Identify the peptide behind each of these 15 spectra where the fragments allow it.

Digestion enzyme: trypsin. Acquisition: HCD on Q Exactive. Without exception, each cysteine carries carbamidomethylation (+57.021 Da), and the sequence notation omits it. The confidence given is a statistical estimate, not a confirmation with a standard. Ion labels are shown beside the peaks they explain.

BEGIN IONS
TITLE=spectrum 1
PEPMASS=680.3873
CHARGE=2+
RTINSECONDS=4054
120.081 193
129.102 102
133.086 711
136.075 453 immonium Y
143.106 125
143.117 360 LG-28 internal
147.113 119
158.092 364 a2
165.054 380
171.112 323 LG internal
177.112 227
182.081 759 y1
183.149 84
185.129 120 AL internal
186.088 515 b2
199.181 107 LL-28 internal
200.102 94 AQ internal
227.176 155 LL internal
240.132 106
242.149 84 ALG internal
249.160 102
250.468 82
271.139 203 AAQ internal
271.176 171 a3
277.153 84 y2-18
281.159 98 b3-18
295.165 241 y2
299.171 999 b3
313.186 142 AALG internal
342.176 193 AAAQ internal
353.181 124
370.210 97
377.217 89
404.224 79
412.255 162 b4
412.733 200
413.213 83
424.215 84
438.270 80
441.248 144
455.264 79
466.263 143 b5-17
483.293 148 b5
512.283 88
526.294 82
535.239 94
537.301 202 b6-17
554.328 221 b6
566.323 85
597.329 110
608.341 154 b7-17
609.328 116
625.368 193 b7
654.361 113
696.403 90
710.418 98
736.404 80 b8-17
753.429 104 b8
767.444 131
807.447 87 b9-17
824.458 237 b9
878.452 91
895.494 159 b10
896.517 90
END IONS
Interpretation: NALLAAAQAALGLY
Probability: 99%
Calculated monoisotopic mass: 1358.7558 Da

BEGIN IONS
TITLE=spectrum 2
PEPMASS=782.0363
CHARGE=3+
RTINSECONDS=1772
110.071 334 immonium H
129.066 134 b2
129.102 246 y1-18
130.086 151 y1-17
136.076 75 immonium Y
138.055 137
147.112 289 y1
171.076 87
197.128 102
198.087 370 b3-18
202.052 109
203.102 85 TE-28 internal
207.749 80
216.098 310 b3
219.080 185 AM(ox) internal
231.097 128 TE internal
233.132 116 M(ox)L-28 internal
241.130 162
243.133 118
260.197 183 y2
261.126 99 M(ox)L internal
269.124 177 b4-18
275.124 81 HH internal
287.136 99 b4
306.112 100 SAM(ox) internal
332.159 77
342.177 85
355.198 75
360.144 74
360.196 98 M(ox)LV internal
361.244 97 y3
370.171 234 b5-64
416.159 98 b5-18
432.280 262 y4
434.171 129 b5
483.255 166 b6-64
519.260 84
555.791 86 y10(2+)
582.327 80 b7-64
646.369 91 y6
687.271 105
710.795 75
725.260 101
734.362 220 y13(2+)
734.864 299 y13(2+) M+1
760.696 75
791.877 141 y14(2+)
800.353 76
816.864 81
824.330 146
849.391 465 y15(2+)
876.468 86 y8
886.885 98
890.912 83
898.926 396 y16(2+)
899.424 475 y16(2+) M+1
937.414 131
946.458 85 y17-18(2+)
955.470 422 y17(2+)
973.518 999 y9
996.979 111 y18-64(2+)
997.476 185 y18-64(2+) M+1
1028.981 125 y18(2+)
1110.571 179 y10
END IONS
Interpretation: AGSAM(ox)LVDDYGHHPTEVDATLK isolated at M+1
Probability: 99%
Calculated monoisotopic mass: 2342.0849 Da

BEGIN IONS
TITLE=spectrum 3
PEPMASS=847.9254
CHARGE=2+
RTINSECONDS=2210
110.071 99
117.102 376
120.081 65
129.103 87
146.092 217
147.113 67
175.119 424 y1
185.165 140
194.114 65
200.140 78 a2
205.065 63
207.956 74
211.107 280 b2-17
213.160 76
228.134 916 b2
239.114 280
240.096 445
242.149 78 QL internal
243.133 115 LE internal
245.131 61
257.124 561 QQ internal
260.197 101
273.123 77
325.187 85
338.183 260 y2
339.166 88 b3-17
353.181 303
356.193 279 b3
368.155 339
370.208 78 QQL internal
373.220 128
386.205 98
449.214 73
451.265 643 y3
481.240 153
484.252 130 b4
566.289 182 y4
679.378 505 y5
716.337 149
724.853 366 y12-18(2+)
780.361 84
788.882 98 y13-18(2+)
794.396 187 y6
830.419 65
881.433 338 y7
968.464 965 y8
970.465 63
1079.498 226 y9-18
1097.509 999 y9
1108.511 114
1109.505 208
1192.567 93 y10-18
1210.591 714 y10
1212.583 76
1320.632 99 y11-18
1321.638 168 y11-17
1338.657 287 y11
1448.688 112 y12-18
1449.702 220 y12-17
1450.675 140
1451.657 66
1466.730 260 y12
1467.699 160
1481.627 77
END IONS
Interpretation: VQQQLESSDLDLYR isolated at M+1
Probability: 99%
Calculated monoisotopic mass: 1692.8319 Da

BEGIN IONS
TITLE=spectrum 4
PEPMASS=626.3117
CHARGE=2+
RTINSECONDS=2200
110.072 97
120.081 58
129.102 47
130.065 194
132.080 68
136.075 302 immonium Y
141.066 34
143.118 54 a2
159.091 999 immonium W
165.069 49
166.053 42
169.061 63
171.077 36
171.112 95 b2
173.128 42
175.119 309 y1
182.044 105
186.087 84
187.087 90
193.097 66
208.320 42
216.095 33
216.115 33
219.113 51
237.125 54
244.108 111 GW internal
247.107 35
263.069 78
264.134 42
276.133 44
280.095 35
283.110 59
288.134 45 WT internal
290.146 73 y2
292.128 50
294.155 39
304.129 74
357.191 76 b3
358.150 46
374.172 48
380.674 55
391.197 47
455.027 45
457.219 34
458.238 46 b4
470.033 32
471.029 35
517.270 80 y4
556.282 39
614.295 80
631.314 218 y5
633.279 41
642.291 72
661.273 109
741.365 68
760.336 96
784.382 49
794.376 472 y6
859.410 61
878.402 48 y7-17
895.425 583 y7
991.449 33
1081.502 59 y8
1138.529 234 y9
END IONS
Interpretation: LGWTYNNLDR
Probability: 99%
Calculated monoisotopic mass: 1250.6044 Da

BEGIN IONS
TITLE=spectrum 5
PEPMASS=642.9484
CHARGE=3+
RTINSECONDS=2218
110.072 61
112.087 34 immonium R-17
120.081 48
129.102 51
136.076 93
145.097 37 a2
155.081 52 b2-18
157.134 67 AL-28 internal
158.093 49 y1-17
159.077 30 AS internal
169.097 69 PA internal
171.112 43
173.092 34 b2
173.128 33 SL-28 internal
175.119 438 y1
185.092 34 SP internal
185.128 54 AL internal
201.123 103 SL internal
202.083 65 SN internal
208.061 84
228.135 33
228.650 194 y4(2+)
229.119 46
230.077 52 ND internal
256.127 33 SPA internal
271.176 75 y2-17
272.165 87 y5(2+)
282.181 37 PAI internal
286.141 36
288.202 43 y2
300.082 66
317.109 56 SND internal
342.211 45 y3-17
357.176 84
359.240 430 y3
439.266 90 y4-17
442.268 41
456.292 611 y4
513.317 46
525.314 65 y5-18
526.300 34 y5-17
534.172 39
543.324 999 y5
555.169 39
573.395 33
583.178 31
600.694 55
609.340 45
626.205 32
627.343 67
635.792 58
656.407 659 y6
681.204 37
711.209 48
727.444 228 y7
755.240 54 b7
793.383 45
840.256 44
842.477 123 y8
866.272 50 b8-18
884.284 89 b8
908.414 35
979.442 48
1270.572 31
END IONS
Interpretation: ATASLEEESNDALSPAIR + an iron(III) ion in place of three protons (+52.911 Da) (site open)
Probability: 90%

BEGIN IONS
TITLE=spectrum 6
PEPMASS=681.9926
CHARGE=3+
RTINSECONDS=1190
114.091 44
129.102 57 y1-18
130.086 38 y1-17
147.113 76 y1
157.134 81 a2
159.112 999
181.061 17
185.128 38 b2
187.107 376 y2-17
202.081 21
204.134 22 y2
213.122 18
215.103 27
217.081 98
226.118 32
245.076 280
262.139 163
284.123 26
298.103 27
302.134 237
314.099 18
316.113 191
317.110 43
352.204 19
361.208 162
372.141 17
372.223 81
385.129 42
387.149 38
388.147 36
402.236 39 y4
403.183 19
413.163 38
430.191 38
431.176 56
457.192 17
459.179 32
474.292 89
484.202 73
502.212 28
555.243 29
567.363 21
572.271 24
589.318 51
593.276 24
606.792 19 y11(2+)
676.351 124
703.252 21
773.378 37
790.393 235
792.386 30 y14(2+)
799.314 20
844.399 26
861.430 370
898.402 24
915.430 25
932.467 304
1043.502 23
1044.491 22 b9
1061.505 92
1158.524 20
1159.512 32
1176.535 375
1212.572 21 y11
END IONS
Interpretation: AIEM(ox)GWKPDM(ox)SHVQPTGK
Probability: 40%

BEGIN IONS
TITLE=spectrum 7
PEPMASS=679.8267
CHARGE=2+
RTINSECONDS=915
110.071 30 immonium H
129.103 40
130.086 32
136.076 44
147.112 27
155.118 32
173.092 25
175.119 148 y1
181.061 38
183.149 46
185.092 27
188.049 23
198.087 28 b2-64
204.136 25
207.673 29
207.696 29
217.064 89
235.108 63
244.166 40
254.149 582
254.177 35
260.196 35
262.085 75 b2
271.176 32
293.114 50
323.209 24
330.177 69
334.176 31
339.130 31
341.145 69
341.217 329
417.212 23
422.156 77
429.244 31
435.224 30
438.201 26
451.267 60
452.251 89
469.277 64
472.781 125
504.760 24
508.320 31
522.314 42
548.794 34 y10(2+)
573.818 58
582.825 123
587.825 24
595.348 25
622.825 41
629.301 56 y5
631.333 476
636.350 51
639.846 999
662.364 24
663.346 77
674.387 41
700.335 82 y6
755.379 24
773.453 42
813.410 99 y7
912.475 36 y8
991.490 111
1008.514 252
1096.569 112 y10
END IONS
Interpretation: M(ox)NPSVLASETHR isolated at M+1
Probability: 45%

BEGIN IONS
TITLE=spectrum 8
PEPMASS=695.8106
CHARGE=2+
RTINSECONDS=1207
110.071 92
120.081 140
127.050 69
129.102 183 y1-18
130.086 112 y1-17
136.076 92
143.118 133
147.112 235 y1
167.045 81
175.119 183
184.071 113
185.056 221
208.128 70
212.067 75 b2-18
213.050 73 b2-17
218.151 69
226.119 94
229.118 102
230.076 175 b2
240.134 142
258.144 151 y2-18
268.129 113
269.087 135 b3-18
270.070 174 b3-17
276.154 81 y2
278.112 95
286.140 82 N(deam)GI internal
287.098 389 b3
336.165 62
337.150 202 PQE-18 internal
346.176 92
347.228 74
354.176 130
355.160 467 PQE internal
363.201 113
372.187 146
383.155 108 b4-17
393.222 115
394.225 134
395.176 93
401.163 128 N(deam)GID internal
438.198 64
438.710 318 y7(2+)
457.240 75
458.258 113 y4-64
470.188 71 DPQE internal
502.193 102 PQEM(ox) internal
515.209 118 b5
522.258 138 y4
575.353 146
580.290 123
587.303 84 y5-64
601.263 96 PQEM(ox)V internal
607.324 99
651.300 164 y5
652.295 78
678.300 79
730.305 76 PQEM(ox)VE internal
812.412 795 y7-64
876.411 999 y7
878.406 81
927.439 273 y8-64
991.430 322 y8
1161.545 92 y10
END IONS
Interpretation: NN(deam)GIDPQEM(ox)VEK
Probability: 95%
Next best: N(deam)NGIDPQEM(ox)VEK (5%)
The peaks do not settle the modification site.
Calculated monoisotopic mass: 1389.6082 Da

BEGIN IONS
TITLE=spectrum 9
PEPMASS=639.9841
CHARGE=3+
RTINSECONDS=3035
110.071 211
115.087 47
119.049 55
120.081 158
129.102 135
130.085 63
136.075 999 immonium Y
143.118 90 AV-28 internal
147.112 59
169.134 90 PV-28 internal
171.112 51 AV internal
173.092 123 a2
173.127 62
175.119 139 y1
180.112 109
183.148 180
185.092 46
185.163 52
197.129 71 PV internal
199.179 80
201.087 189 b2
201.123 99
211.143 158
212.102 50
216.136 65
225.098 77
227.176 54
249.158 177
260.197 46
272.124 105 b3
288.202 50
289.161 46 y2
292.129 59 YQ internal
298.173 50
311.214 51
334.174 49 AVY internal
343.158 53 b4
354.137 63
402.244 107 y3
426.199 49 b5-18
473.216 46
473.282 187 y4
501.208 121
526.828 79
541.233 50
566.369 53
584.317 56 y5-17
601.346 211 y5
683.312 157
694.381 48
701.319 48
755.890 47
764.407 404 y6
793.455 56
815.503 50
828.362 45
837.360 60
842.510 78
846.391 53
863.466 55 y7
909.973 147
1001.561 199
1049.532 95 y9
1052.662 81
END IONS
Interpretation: AEAATGN(deam)GPVDAVYQAINR
Probability: 85%
Calculated monoisotopic mass: 1916.9228 Da

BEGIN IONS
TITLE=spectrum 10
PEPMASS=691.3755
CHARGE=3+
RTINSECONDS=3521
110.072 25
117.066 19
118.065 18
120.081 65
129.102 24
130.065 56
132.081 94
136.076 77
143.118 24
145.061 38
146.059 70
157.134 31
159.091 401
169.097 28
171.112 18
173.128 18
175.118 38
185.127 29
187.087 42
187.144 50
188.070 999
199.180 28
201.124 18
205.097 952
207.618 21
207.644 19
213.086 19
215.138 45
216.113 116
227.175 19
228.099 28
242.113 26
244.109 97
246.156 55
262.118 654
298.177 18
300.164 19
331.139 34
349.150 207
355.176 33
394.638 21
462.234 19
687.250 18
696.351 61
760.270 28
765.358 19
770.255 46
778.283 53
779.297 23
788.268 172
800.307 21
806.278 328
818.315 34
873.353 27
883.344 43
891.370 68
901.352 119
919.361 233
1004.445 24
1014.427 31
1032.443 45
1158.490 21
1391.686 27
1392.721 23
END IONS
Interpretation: no reliable match

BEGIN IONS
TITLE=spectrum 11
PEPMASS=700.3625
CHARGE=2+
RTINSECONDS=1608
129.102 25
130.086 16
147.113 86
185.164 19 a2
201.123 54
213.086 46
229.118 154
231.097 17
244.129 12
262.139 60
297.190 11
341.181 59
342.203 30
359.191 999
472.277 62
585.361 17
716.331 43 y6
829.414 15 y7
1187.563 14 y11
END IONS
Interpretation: LVSDGVIPSNENR
Probability: 85%
Calculated monoisotopic mass: 1398.7103 Da

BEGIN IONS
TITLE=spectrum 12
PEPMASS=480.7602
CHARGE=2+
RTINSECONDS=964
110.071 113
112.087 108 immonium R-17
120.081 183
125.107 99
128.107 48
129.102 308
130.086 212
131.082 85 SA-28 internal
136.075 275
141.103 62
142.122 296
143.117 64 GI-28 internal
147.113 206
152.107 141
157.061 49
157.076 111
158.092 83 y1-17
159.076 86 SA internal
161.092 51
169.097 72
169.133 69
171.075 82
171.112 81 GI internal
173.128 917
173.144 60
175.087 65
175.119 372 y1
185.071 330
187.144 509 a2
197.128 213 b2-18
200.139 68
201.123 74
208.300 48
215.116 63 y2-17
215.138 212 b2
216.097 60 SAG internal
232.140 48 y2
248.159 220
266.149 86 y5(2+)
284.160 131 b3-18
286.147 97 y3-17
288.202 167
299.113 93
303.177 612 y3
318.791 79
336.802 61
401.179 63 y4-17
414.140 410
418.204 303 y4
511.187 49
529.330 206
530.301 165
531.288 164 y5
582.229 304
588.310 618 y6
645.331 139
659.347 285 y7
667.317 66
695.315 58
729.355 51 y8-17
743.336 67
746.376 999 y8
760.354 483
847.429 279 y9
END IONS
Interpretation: LTSAGIDAGR
Probability: 99%
Calculated monoisotopic mass: 959.5036 Da

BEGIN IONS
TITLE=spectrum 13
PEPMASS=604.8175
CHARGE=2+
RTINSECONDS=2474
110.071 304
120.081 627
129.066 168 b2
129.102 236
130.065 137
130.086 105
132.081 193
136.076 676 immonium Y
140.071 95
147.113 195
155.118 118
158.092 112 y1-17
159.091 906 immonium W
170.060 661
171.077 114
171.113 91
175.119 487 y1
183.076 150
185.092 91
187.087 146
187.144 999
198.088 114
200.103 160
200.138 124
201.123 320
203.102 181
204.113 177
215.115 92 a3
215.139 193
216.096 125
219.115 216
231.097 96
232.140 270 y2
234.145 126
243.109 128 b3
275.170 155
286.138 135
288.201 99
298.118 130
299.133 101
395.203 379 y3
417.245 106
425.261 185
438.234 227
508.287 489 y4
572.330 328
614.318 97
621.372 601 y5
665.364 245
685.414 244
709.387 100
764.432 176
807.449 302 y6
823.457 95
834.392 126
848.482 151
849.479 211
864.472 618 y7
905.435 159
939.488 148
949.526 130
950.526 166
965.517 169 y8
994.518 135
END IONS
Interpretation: AGNTGWLLYGR isolated at M+1
Probability: 99%
Calculated monoisotopic mass: 1206.6146 Da

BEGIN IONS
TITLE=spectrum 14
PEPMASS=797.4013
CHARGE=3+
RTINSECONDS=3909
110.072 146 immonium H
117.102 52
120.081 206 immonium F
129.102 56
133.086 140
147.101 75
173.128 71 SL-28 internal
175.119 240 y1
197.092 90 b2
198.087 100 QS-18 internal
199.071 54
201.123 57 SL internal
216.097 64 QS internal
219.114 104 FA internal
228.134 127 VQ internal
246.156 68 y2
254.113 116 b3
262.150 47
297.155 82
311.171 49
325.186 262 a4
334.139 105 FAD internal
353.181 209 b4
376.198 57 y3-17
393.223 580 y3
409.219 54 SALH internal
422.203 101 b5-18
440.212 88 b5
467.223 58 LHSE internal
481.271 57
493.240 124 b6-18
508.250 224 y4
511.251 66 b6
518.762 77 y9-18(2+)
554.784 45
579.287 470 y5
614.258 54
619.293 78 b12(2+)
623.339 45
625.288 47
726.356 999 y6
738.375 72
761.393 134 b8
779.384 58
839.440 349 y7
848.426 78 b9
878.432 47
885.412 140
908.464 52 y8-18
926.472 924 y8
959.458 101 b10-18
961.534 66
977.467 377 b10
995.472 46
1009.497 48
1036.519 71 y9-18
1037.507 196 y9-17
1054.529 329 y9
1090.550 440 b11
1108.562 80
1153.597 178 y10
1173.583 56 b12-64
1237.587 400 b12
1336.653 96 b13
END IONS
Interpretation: VN(-nh3)GVSALHSELM(ox)VQSLFADFAR
Probability: 70%

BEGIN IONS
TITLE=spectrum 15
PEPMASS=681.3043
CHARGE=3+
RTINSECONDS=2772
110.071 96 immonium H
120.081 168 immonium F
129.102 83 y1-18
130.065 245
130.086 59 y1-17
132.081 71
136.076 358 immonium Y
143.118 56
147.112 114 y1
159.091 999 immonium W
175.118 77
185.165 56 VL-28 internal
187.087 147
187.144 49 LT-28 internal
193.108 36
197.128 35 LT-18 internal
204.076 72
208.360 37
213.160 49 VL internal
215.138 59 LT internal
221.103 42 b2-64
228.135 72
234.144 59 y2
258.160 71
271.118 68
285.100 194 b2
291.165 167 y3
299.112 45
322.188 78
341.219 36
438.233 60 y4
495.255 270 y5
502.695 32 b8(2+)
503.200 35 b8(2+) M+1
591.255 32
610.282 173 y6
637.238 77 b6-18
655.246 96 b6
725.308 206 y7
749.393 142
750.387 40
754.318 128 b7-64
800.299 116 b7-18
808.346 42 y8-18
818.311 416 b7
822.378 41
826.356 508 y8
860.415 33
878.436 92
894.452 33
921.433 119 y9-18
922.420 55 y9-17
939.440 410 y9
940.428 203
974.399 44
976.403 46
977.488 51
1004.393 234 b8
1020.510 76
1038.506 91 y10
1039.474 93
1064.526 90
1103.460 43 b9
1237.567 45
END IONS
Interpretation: HM(ox)PDGTYWVLTDN(deam)GFGSK
Probability: 95%
Calculated monoisotopic mass: 2040.8887 Da